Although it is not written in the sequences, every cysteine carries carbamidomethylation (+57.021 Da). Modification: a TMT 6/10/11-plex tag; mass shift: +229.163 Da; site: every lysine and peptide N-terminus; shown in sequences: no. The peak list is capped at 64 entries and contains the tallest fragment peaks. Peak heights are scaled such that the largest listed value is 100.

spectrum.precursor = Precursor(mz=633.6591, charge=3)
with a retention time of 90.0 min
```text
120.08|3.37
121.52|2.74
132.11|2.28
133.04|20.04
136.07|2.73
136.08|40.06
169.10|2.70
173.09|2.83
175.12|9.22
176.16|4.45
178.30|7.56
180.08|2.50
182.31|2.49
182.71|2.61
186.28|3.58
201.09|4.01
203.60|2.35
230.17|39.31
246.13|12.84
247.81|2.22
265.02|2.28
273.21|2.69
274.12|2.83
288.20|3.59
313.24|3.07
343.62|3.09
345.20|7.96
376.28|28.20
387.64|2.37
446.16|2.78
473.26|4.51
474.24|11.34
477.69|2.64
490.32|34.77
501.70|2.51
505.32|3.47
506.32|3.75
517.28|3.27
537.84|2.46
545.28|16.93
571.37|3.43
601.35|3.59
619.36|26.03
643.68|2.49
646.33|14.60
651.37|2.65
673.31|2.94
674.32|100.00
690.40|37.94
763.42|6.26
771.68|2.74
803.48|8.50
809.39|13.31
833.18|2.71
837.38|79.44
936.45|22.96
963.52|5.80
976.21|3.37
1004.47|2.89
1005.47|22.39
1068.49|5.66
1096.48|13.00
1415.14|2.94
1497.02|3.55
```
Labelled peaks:
376.28 y1
490.32 y2
619.36 y3
690.40 y4
803.48 y5
963.52 y6
345.20 b1
474.24 b2
545.28 b3
674.32 b4
837.38 b5
936.45 b6
1096.48 b7
601.35 y3-H2O
473.26 y6-H2O 2+
517.28 a3
646.33 a4
809.39 a5
1068.49 a7
173.09 int(EA-CO)
201.09 int(EA)
246.13 int(CI-CO)
274.12 int(CI)
133.04 imm. C(cam)
136.08 imm. Y
230.17 tag ion
Ranked matches: {"DEAEYVCIAENK": "almost certain"}
Elemental formula: C76[13C]8H133N17[15N]2O28S | Calculated mass: 1897.9497 Da | Error: +3.0 ppm | Matched intensity: 80% | Bond coverage: 11 of 11 | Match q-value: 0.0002 | From protein: Neural cell adhesion molecule 1 (Ncam1, P13595) | Location: 282-293 | Protein's organism: Mus musculus | Neutral mass: 1897.955 Da | Specificity: one end was not made by the enzyme | Residues the ladder does not order: none

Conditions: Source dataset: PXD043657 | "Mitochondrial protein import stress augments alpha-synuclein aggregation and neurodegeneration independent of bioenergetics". Sample from Mus musculus. Recorded for this sample: material: spinal cord, Triton X-100 insoluble fraction; extract: 0.5% Triton X-100 insoluble fraction. Digestion was done with trypsin. Instrument | Orbitrap Fusion Lumos.